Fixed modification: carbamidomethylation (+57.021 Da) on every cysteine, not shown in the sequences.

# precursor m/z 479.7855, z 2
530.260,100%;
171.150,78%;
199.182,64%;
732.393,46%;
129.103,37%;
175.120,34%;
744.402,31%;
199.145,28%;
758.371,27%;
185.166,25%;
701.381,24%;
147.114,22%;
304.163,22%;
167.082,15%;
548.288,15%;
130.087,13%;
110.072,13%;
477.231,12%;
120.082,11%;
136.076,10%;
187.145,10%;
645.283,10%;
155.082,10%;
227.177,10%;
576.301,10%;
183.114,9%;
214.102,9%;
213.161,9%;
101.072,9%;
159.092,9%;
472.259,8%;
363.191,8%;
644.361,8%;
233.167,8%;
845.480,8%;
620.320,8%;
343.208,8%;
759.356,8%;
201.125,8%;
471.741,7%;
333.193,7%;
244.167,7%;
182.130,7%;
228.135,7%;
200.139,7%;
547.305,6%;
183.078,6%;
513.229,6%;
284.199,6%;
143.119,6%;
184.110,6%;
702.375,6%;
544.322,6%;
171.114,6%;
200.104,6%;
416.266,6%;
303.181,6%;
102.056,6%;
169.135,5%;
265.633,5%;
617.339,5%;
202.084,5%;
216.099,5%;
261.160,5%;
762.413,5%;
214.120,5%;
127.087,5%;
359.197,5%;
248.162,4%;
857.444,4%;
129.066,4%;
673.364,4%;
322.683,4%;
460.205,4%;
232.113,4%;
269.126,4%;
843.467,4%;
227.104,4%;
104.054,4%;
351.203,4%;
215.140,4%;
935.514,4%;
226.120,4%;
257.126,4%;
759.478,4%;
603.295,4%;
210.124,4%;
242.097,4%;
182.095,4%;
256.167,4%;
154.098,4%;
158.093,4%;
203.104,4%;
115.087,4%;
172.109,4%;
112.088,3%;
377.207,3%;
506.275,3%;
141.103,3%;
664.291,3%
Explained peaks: y(1) +K at 147.114 | y(3) +SE at 363.191 | y(4) +N at 477.231 | y(5) +V at 576.301 | y(7) +GV at 732.393 | y(8) +I at 845.480 | b(2) +LI at 227.177 | b(3) +G at 284.199 | y(1)-H2O at 129.103 | y(1)-NH3 at 130.087 | y(4)-NH3 at 460.205 | a(2) at 199.182 | immonium E at 102.056
Peptide: LIGVVNSEK (99%)
Molecular formula: C42H75N11O14
Bonds covered: 7 of 8
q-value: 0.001
From protein: Mitochondrial transcription factor 1 (CAALFM_C202120WA, Q5ALP7)
Species: Candida albicans
Likely co-fragmented peptide: VVLDPEER (2+), giving y(1) at 175.120 | b(2) at 199.145 | y(2) at 304.163 | y(4) at 530.260 | y(5) at 645.283 | y(6) at 758.371 | y(7) at 857.444

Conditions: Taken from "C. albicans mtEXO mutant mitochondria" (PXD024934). The sample was prepared from Candida albicans. The sample: material: isolated mitochondria; extract: FASP trypsin digest. Cleavage enzyme: trypsin. Run on LTQ Orbitrap Elite, fragmented with HCD.